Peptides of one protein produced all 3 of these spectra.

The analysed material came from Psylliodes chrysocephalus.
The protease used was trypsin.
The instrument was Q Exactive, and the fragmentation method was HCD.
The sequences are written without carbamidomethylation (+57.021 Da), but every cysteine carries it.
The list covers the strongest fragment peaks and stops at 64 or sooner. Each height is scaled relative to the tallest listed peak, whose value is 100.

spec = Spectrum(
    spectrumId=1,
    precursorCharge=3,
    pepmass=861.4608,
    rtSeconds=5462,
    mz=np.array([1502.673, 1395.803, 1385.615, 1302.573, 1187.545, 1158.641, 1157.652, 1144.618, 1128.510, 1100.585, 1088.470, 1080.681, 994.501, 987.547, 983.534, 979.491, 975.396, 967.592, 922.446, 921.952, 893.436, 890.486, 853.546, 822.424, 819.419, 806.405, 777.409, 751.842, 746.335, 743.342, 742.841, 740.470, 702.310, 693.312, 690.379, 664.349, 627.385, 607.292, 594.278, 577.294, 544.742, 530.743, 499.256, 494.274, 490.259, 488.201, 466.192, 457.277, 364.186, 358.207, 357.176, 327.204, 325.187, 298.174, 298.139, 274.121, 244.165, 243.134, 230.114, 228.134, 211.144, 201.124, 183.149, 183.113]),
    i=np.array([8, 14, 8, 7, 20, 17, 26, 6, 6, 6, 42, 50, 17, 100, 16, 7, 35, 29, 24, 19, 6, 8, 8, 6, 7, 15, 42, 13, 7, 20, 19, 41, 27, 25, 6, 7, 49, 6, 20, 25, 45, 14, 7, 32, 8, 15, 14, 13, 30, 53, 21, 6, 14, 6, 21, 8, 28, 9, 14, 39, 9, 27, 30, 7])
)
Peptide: RGGLDSCDNIVDTVINILGLVNPK
ID confidence: confident, 99%
Fragment matches: 244.17 y_2; 358.21 y_3; 457.28 y_4; 627.39 y_6; 740.47 y_7; 853.55 y_8; 967.59 y_9; 1080.68 y_10; 1395.80 y_13; 499.26 b_5; 746.34 b_7; 975.40 b_9; 488.20 b_9^2+; 1088.47 b_10; 544.74 b_10^2+; 1187.55 b_11; 594.28 b_11^2+; 1302.57 b_12; 702.31 b_13^2+; 1502.67 b_14; 751.84 b_14^2+; 921.95 b_17^2+; 1385.62 b_13-H2O; 693.31 b_13-H2O^2+; 742.84 b_14-H2O^2+; 743.34 b_14-NH3^2+; 183.11 int TV-H2O; 201.12 int TV; 228.13 int NI; 327.20 int NIV; 922.45 b_17^2+ iso1

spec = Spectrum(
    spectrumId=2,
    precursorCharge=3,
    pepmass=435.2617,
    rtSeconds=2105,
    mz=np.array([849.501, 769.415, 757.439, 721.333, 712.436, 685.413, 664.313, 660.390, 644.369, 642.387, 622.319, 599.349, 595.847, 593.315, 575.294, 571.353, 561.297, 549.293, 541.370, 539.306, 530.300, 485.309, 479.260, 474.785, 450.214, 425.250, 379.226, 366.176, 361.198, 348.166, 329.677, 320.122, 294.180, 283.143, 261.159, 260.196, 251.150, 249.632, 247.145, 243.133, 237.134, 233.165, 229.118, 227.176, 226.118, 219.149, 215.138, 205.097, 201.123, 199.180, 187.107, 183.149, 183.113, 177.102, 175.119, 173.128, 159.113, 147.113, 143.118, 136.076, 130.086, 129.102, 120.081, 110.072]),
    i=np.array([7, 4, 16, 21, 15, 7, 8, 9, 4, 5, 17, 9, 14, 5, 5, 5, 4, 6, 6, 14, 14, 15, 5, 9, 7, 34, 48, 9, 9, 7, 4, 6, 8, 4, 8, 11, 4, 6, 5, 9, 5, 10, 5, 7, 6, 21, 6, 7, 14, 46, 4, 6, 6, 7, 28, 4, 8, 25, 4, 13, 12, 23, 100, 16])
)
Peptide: LIEVHLNPQLK
ID confidence: confident, 99%
Fragment matches: 147.11 y_1; 260.20 y_2; 485.31 y_4; 599.35 y_5; 712.44 y_6; 849.50 y_7; 425.25 y_7^2+; 474.79 y_8^2+; 539.31 y_9^2+; 595.85 y_10^2+; 227.18 b_2; 129.10 y_1-H2O; 130.09 y_1-NH3; 530.30 y_9-H2O^2+; 199.18 a_2; 348.17 int EVH-H2O; 366.18 int EVH; 479.26 int IEVH; 110.07 immonium H

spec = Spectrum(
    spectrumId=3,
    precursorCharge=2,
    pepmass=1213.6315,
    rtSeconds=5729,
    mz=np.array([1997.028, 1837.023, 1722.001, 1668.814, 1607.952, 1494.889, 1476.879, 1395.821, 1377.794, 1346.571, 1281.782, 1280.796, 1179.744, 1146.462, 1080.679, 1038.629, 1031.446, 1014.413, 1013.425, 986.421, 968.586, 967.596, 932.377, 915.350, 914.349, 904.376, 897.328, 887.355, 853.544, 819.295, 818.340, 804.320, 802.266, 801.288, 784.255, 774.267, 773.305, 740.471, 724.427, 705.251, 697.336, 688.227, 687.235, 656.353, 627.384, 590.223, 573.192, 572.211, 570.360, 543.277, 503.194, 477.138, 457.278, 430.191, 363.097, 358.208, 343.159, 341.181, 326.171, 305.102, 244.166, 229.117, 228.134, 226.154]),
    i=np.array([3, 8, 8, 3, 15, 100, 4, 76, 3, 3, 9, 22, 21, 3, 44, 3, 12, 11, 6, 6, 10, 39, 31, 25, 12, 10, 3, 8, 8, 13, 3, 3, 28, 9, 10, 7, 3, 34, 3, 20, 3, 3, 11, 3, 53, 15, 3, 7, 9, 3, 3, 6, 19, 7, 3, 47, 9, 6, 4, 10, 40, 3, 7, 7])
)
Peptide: GGLDSCDNIVDTVINILGLVNPK
ID confidence: confident, 99%
Fragment matches: 244.17 y_2; 358.21 y_3; 457.28 y_4; 570.36 y_5; 627.38 y_6; 740.47 y_7; 853.54 y_8; 967.60 y_9; 1080.68 y_10; 1179.74 y_11; 1280.80 y_12; 1395.82 y_13; 1494.89 y_14; 1607.95 y_15; 1722.00 y_16; 1837.02 y_17; 228.13 b_3; 343.16 b_4; 430.19 b_5; 590.22 b_6; 705.25 b_7; 819.30 b_8; 932.38 b_9; 1031.45 b_10; 1146.46 b_11; 1346.57 b_13; 226.15 y_2-H2O; 341.18 y_3-NH3; 1377.79 y_13-H2O; 1476.88 y_14-H2O; 572.21 b_6-H2O; 687.24 b_7-H2O; 801.29 b_8-H2O; 802.27 b_8-NH3; 915.35 b_9-NH3; 1013.43 b_10-H2O; 1014.41 b_10-NH3; 1668.81 b_16-H2O; 904.38 a_9; 229.12 int LD; 363.10 int DSC; 477.14 int SCDN; 503.19 int CDNI

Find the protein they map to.
Uncharacterized protein (PSYICH_LOCUS366, A0A9P0G6K5).